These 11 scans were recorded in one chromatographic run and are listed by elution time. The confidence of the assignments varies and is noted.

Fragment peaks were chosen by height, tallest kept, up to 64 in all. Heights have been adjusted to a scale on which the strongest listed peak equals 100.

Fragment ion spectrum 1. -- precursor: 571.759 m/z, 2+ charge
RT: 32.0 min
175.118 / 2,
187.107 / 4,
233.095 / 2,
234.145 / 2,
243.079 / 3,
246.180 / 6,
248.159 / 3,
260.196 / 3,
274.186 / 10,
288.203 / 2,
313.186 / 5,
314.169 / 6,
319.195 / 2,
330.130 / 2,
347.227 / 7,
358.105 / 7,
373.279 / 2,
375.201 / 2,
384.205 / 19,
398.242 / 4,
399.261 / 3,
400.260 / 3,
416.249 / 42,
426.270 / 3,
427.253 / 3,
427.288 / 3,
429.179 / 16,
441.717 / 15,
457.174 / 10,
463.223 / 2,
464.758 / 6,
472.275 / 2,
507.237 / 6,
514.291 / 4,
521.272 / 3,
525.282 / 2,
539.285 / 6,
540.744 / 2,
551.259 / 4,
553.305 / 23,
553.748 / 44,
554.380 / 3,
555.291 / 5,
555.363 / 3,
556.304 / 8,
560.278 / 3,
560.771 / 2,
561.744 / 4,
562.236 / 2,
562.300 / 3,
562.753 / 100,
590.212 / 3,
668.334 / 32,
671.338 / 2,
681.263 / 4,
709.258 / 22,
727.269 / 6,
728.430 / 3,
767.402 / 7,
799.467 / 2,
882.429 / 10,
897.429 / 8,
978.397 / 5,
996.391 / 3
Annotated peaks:
319.195,y3 +TAK
416.249,y4 +P
553.305,y5 +H
668.334,y6 +D
767.402,y7 +V
384.205,y7 2+
882.429,y8 +D
441.717,y8 2+
507.237,y9 2+ +M
590.212,b5
727.269,b6 +H
398.242,y4-H2O
375.201,y7-H2O 2+
243.079,b2-H2O
358.105,b3-H2O
457.174,b4-H2O
709.258,b6-H2O
978.397,b9-H2O
233.095,a2
562.753,parent-H2O 2+
330.130,internal-DVD
Best candidate: EMDVDHPTAK (99%)

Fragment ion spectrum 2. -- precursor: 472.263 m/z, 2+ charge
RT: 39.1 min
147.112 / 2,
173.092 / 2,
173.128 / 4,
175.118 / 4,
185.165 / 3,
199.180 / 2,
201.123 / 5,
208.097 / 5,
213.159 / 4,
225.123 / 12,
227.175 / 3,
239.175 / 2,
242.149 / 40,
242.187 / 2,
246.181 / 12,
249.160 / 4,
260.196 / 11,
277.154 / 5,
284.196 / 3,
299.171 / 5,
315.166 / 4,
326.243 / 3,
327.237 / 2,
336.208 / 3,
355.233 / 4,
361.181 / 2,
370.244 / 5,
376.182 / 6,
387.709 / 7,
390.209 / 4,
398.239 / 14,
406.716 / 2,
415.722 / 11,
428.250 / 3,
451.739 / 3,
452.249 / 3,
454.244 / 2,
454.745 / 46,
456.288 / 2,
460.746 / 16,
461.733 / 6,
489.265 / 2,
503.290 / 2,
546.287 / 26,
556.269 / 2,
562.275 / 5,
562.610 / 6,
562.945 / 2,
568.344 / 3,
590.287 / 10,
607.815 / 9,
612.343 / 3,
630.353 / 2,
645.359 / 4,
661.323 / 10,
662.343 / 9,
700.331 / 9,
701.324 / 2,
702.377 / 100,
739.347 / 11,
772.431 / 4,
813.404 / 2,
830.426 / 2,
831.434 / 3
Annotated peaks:
147.112,y1 +K
376.182,y3 +ND
489.265,y4 +I
546.287,y5 +G
645.359,y6 +V
702.377,y7 +G
415.722,y8 2+ +Q
242.149,b2 +LQ
299.171,b3 +G
398.239,b4 +V
568.344,b6 +GI
813.404,y8-NH3
406.716,y8-H2O 2+
225.123,b2-NH3
370.244,a4
Best candidate: LQGVGINDK (99%)

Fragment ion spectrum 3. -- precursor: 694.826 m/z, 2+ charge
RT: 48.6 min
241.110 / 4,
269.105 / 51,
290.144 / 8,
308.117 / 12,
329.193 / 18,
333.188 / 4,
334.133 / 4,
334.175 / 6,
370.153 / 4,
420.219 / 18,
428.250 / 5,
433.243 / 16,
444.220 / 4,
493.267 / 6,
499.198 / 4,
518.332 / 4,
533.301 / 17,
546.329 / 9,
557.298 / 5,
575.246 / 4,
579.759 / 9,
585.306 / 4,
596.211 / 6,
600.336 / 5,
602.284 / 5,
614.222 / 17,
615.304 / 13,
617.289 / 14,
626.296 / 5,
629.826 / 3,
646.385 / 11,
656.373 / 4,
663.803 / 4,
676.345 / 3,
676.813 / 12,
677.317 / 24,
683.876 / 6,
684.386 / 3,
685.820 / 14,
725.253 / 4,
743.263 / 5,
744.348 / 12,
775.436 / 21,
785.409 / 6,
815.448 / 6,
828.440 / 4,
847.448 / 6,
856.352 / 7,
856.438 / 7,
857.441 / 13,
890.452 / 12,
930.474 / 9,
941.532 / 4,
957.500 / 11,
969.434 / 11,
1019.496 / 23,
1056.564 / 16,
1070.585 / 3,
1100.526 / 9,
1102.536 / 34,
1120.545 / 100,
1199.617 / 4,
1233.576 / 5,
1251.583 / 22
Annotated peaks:
333.188,y3 +ASR
420.219,y4 +S
533.301,y5 +L
646.385,y6 +I
890.452,y8 +DE
1019.496,y9 +E
1120.545,y10 +T
1251.583,y11 +M
626.296,y11 2+
269.105,b2 +HM
370.153,b3 +T
499.198,b4 +E
614.222,b5 +D
743.263,b6 +E
856.352,b7 +I
969.434,b8 +L
1102.536,y10-H2O
1233.576,y11-H2O
617.289,y11-H2O 2+
596.211,b5-H2O
725.253,b6-H2O
241.110,a2
685.820,parent-H2O 2+
Best candidate: HMTEDEILSASR (99%)

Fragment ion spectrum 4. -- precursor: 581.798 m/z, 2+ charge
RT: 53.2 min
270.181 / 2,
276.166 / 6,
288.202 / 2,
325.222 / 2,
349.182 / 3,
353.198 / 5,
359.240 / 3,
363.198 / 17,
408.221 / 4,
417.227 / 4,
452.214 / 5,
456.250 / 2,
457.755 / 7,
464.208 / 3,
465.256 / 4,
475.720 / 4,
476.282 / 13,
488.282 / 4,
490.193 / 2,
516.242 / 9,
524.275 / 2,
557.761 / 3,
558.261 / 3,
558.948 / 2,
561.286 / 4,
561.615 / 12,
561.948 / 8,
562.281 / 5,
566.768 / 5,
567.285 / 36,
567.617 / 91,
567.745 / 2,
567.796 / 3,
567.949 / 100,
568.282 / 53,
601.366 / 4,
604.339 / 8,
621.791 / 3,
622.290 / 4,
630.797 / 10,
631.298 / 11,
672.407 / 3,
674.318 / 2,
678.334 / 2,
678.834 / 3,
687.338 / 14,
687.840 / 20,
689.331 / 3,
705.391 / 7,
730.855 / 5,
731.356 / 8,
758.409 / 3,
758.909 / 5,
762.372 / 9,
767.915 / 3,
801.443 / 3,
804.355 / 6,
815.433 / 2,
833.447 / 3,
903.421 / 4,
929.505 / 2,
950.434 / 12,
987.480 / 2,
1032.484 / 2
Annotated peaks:
349.182,y3 +SSR
464.208,y4 +D
762.372,y8
950.434,y10 +GM
475.720,y10 2+
270.181,b3 +VIG
631.298,y6-NH3
687.338,y7-H2O
Best candidate: VIGMGGALDSSR (65%); alternatively MTQEALEAIR at M+1 (15%); alternatively another sequence or form (20%)
Different peptides fit this precursor.

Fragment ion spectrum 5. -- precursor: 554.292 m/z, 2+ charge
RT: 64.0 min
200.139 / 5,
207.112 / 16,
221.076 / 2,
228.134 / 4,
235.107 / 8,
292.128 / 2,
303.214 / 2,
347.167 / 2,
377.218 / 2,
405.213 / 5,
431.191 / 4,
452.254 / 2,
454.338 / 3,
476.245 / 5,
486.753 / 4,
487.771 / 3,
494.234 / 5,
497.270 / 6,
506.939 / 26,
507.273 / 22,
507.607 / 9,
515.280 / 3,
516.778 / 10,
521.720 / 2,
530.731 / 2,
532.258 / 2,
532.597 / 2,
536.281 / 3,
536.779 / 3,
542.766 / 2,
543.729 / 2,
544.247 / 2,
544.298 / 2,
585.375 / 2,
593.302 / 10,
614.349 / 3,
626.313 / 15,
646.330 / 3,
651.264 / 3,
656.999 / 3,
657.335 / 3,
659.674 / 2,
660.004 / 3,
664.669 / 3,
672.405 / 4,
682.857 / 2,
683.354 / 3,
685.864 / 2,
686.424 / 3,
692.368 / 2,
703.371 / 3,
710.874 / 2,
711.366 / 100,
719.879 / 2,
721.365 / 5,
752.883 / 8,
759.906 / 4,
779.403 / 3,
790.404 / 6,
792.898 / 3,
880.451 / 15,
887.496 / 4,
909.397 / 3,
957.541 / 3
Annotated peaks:
476.245,y4
703.371,y6 +NI
790.404,y7 +S
405.213,b4
377.218,a4
Best candidate: FGLSNIDSVR (90%)

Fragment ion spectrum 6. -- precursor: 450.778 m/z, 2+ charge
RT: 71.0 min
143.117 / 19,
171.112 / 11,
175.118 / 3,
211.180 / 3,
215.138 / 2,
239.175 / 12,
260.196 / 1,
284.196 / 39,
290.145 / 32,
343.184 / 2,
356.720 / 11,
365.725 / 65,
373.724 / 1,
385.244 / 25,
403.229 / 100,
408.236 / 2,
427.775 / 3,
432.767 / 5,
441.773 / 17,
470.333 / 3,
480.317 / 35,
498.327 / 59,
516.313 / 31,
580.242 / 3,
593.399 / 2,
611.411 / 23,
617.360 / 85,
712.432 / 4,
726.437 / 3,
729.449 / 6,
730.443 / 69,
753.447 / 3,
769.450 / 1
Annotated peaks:
175.118,y1 +R
290.145,y2 +D
403.229,y3 +L
516.313,y4 +L
617.360,y5 +T
730.443,y6 +I
365.725,y6 2+
171.112,b2 +GI
284.196,b3 +I
385.244,b4 +T
498.327,b5 +L
611.411,b6 +L
726.437,b7 +D
712.432,y6-H2O
356.720,y6-H2O 2+
480.317,b5-H2O
593.399,b6-H2O
143.117,a2
470.333,a5
441.773,parent-H2O 2+
215.138,internal-IT
Best candidate: GIITLLDR (95%)

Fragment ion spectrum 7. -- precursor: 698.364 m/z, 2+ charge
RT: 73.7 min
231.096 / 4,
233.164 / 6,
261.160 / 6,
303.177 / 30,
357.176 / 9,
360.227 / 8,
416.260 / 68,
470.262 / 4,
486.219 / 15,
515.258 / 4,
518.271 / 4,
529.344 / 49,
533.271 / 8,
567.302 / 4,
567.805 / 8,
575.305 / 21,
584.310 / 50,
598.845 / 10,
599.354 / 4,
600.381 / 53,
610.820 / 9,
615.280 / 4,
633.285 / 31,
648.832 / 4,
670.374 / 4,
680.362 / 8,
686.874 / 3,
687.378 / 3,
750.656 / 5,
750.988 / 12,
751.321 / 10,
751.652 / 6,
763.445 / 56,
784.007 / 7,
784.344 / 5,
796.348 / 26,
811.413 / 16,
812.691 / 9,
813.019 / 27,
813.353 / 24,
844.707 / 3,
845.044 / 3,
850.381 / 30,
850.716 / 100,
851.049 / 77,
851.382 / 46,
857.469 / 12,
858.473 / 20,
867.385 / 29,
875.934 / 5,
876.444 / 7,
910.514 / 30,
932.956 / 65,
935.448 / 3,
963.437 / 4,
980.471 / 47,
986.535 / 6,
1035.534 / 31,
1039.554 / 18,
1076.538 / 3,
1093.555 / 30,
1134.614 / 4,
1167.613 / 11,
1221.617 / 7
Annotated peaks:
303.177,y2 +QR
416.260,y3 +I
529.344,y4 +L
600.381,y5 +A
763.445,y6 +Y
910.514,y7 +F
1039.554,y8 +E
1167.613,y9 +Q
584.310,y9 2+
648.832,y10 2+ +E
357.176,b3 +VEQ
486.219,b4 +E
633.285,b5 +F
796.348,b6 +Y
867.385,b7 +A
980.471,b8 +L
1093.555,b9 +I
1221.617,b10 +Q
575.305,y9-H2O 2+
615.280,b5-H2O
963.437,b8-NH3
Best candidate: VEQEFYALIQR (99%)

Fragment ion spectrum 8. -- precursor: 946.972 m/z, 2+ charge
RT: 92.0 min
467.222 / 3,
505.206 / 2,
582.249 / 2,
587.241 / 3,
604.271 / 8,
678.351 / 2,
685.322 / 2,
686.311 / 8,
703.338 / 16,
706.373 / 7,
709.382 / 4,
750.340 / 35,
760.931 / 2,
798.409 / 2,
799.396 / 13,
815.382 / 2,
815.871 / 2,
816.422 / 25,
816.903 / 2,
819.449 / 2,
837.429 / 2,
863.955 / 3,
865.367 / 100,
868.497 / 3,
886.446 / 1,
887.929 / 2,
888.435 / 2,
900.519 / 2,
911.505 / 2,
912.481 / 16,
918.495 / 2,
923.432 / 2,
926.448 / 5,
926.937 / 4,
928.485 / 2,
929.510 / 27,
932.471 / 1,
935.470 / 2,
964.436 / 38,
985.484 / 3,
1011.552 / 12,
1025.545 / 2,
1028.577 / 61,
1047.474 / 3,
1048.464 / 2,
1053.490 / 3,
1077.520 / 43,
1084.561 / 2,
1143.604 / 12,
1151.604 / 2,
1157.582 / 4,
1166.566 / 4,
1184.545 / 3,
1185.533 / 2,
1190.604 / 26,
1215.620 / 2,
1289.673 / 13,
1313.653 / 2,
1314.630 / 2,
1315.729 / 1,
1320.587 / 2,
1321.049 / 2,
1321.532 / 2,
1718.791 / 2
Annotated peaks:
467.222,y3 +YER
582.249,y4 +D
750.340,y6 +PA
865.367,y7 +D
964.436,y8 +V
1077.520,y9 +L
1190.604,y10 +I
1289.673,y11 +V
505.206,b4
604.271,b5 +V
703.338,b6 +V
816.422,b7 +I
929.510,b8 +L
1028.577,b9 +V
1143.604,b10 +D
587.241,b5-NH3
686.311,b6-NH3
798.409,b7-H2O
799.396,b7-NH3
911.505,b8-H2O
912.481,b8-NH3
1011.552,b9-NH3
Best candidate: NFQDVVILVDPADYER (99%)

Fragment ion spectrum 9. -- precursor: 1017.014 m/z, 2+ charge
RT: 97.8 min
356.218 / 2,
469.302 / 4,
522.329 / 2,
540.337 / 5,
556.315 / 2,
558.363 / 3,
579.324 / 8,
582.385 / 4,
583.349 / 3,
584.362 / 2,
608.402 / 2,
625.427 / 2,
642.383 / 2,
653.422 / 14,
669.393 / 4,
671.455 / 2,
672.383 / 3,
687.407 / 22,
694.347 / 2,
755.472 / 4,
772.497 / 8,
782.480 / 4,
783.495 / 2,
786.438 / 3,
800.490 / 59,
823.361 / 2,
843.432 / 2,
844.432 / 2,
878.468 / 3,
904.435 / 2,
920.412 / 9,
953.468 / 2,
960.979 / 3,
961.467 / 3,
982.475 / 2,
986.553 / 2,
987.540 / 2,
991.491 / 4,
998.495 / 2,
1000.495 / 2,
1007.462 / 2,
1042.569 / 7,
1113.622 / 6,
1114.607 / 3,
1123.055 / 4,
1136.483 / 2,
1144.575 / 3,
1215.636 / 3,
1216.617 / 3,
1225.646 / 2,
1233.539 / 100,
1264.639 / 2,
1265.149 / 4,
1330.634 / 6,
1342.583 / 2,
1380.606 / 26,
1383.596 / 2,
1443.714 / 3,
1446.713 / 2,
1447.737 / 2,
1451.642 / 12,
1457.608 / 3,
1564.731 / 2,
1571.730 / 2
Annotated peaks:
823.361,y7
920.412,y8 +P
1136.483,y10 +ES
1233.539,y11 +P
1380.606,y12 +F
1451.642,y13 +A
1564.731,y14 +I
469.302,b4
582.385,b5 +I
653.422,b6 +A
800.490,b7 +F
1113.622,b10 +PES
782.480,b7-H2O
625.427,a6
772.497,a7
356.218,internal-LLE
Best candidate: LLLEIAFPESPDMDSLSR (90%)

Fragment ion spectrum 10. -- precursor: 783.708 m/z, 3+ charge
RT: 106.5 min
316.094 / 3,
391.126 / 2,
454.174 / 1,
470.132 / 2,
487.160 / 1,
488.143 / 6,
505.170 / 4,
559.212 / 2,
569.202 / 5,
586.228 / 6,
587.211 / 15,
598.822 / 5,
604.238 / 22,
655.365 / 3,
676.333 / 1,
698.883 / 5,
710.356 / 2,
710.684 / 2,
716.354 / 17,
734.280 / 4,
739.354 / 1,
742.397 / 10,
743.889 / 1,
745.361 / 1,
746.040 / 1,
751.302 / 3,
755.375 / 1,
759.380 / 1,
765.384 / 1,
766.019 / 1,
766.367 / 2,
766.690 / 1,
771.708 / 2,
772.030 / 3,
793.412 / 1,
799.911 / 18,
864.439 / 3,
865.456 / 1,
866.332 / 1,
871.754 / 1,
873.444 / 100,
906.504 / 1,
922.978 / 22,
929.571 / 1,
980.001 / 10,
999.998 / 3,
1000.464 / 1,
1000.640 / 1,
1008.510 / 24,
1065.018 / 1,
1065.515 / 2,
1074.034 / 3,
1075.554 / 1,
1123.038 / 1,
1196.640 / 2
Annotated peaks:
1196.640,y10
598.822,y10 2+
655.365,y11 2+ +L
698.883,y12 2+ +S
742.397,y13 2+ +S
799.911,y14 2+ +D
873.444,y15 2+ +F
922.978,y16 2+ +V
980.001,y17 2+ +N
1008.510,y18 2+ +G
1074.034,y19 2+ +M
716.354,y19 3+
391.126,b4
505.170,b5 +N
604.238,b6 +V
751.302,b7 +F
866.332,b8 +D
864.439,y15-H2O 2+
999.998,y18-NH3 2+
1065.018,y19-H2O 2+
1065.515,y19-NH3 2+
316.094,b3-H2O
487.160,b5-H2O
488.143,b5-NH3
586.228,b6-H2O
587.211,b6-NH3
734.280,b7-NH3
Best candidate: DSMGNVFDSSLPLFDEIVAHR (99%)

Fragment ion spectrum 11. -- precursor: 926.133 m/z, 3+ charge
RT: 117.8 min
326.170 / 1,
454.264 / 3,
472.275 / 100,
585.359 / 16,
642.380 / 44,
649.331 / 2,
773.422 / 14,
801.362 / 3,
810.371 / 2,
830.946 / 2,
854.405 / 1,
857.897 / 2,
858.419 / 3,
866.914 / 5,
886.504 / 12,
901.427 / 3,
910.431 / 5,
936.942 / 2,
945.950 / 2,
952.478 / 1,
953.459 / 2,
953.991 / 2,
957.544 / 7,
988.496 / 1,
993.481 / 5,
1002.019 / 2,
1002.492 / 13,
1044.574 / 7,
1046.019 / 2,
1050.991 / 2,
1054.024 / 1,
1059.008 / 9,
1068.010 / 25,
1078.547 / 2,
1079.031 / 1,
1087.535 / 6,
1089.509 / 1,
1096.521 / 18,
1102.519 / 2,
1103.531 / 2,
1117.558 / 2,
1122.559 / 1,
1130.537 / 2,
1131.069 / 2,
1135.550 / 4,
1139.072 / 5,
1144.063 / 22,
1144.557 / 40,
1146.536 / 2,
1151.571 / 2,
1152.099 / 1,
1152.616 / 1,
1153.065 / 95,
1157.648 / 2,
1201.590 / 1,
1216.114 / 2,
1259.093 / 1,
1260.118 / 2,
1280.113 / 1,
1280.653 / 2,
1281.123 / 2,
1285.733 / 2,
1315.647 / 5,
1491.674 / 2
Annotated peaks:
472.275,y4
585.359,y5 +I
642.380,y6 +G
773.422,y7 +M
886.504,y8 +I
957.544,y9 +A
1044.574,y10 +S
1157.648,y11 +I
1260.118,y25 2+
1491.674,b14
810.371,b16 2+ +GA
866.914,b17 2+ +I
910.431,b18 2+ +S
945.950,b19 2+ +A
1002.492,b20 2+ +I
1068.010,b21 2+ +M
1096.521,b22 2+ +G
1153.065,b23 2+ +I
1201.590,b24 2+ +P
1259.093,b25 2+ +D
1315.647,b26 2+ +L
454.264,y4-H2O
801.362,b16-H2O 2+
901.427,b18-H2O 2+
936.942,b19-H2O 2+
993.481,b20-H2O 2+
1059.008,b21-H2O 2+
1144.063,b23-H2O 2+
1144.557,b23-NH3 2+
326.170,internal-IPD
Best candidate: EKADTDLATNMAMVGAISAIMGIPDLK (99%)

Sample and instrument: The digest was prepared with trypsin. The measurements used LTQ Orbitrap Velos as the mass spectrometer and CID for fragmentation.